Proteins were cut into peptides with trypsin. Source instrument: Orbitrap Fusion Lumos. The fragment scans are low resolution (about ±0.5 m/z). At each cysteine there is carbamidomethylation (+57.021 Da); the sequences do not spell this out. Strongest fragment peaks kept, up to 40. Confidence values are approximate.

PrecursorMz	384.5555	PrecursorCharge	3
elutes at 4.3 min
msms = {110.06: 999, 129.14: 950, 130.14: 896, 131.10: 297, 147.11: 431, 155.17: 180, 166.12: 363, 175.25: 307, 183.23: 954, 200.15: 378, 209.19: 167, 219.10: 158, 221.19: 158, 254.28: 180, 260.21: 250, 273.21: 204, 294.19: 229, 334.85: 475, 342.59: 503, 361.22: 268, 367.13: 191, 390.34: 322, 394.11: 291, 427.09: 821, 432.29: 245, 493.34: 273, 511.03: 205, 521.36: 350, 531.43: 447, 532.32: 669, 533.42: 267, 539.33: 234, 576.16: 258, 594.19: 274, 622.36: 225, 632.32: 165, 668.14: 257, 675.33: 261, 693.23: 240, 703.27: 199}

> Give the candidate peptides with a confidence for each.
AQVGQHVATLK
Est. probability: 0.99

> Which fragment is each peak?
110.06 is imm(H), 129.14 is y1-18, 147.11 is y1, 200.15 is b2, 260.21 is y2, 334.85 is y6^2, 361.22 is y3, 427.09 is y8^2, 432.29 is y4, 531.43 is y5

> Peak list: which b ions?
b2.

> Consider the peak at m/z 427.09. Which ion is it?
For m/z 427.09, the assignment is y8^2: the last 8 residues (GQHVATLK), charge 2+.